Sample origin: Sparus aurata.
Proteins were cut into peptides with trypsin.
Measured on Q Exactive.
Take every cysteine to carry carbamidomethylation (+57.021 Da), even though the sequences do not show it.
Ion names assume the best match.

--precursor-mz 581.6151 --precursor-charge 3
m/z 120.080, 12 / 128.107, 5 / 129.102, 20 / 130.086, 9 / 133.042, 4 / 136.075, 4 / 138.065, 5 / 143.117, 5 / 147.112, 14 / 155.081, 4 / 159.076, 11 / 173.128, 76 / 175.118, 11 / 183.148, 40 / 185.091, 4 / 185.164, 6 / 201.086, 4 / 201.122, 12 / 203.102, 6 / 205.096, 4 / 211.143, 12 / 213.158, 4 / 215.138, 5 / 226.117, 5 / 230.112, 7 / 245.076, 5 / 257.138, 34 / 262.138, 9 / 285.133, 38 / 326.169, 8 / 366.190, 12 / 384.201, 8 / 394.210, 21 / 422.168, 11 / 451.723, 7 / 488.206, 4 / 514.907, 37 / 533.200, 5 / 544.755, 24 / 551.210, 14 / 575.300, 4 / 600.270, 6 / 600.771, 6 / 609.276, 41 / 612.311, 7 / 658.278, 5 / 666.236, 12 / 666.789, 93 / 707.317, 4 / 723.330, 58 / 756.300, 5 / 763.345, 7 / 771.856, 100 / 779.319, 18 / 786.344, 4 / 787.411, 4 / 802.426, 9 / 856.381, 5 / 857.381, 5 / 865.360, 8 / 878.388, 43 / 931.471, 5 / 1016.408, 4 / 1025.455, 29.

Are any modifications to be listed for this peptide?
No, none.

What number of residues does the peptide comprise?
15 residues long.

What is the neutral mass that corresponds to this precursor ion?
From (m/z − 1.00728) × 3 we get 1741.823 Da.

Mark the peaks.
173.128 [a2], 175.118 [y1], 183.148 [int IP-28], 201.086 [int EA], 201.122 [b2], 211.143 [int IP], 245.076 [int DE], 326.169 [int PLD], 394.210 [y6^2], 451.723 [y7^2], 514.907 [y13^3], 544.755 [y9^2], 600.270 [y10-18^2], 600.771 [y10-18^2 M+1], 609.276 [y10^2], 658.278 [y11-17^2], 666.789 [y11^2], 723.330 [y12^2], 763.345 [y13-17^2], 771.856 [y13^2], 787.411 [y6]

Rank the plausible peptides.
SIPLDEGEDEAQRQR [0.99]
Looks chimeric with: HFVLDECDK [z=2] - 147.112 [y1], 262.138 [y2], 285.133 [b2], 384.201 [b3], 422.168 [y3], 551.210 [y4], 612.311 [b5], 666.236 [y5], 779.319 [y6], 878.388 [y7], 1016.408 [b8], 1025.455 [y8]